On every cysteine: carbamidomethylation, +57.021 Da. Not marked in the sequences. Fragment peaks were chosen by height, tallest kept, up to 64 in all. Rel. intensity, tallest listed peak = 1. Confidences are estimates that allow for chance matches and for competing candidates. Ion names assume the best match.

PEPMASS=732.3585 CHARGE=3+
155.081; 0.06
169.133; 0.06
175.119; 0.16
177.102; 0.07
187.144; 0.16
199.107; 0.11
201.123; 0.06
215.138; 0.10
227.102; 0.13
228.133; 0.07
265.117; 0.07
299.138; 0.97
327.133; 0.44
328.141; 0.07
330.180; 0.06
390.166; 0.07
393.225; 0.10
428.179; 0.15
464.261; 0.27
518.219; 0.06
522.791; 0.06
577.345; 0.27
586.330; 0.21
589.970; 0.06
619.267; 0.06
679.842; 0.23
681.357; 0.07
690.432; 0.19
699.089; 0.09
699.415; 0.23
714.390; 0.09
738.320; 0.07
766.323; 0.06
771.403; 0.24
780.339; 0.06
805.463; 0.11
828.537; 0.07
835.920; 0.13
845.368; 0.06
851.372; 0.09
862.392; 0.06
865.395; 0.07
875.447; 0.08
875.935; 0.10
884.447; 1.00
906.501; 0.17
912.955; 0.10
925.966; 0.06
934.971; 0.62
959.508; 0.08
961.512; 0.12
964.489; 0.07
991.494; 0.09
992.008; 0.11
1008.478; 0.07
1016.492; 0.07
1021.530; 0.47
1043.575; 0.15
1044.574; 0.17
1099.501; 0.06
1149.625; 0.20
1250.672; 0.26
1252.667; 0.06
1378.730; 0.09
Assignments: y(1) (175.12), internal TP (199.11), internal PE (227.10), internal YT (265.12), a(2) (299.14), b(2) (327.13), internal PEY (390.17), y(3) (393.23), b(3) (428.18), y(4) (464.26), y(5) (577.35), y(15)+++ (589.97), internal PEYQT (619.27), y(12)-NH3++ (681.36), y(6) (690.43), y(13)++ (771.40), y(7) (805.46), y(14)++ (835.92), y(15)-H2O++ (875.45), y(15)-NH3++ (875.94), y(15)++ (884.45), y(8) (906.50), y(16)-H2O++ (925.97), y(16)++ (934.97), y(9) (1021.53), y(10) (1149.63), y(11) (1250.67), y(12) (1378.73)
Peptide candidates:
#1 YYTPEYQTKDTDILAAFR [firm, 99%]
Modified residues: none
Formula: C101H147N23O32
Mass error: -2.1 ppm
Matched intensity: 66%
Cleavages seen: 15 of 17

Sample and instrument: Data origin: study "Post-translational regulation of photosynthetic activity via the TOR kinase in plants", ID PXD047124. The sample originates from Nicotiana benthamiana. Enzyme used for proteolysis: trypsin. The instrument in this experiment was Q Exactive; ions were fragmented by HCD.